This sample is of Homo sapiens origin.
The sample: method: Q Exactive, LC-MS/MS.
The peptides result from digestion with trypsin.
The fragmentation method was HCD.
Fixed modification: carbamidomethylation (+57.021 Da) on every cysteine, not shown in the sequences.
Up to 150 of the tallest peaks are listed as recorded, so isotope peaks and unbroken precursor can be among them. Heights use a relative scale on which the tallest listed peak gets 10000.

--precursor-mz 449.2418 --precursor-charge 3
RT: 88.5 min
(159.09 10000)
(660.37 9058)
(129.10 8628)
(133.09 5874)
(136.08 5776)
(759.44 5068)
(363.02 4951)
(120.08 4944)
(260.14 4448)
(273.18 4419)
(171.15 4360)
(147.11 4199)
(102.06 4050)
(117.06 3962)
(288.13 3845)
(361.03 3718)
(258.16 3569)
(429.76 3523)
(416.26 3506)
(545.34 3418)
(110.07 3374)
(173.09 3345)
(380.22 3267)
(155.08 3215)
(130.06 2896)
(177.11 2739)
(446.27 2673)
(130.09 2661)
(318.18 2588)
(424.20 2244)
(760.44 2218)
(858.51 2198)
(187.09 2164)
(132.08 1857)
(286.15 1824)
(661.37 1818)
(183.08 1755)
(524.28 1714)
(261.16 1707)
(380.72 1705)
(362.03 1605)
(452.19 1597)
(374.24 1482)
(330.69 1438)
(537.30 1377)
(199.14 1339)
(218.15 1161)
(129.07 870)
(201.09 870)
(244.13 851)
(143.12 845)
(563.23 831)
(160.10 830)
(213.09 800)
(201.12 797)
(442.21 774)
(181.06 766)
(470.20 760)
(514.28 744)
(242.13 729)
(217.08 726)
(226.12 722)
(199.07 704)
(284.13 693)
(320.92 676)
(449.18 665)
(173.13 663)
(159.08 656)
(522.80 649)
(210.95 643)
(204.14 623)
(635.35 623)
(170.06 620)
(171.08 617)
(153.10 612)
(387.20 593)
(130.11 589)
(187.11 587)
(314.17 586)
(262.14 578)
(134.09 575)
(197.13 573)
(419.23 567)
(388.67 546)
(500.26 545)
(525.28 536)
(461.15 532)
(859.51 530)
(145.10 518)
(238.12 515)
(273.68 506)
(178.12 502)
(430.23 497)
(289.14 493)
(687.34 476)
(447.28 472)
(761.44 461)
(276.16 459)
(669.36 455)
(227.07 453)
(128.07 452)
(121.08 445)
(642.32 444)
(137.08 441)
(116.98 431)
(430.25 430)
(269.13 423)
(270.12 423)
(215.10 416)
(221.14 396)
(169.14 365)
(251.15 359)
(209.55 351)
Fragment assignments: 147.11 y1 +K, 204.14 y2 +G, 318.18 y3 +N, 446.27 y4 +K, 545.34 y5 +V, 273.18 y5(2+), 660.37 y6 +D, 330.69 y6(2+), 759.44 y7 +V, 380.22 y7(2+), 858.51 y8 +V, 429.76 y8(2+), 522.80 y9(2+) +W, 201.09 b2 +EA, 129.10 y1-18, 130.09 y1-17, 187.11 y2-17, 514.28 y9-17(2+), 183.08 b2-18, 284.13 b3-18, 470.20 b4-18, 102.06 a1, 173.09 a2, 314.17 internal-VVD, 387.20 internal-TWV, 159.09 W immonium, 130.11 y1-18 iso1, 160.10 W immonium iso1, 273.68 y5(2+) iso1, 380.72 y7(2+) iso1, 430.25 y8(2+) iso1, 661.37 y6 iso1, 760.44 y7 iso1, 761.44 y7 iso2, 859.51 y8 iso1
Sequences that fit:
#1 EATWVVDVKNGK: 99%
Formula: C60H96N16O19
Precursor error: -0.1 ppm
Bond coverage: 10 of 11
Source protein: Sterol carrier protein 2 (SCP2, P22307)
Protein positions: 471-482
Measured neutral mass: 1344.704 Da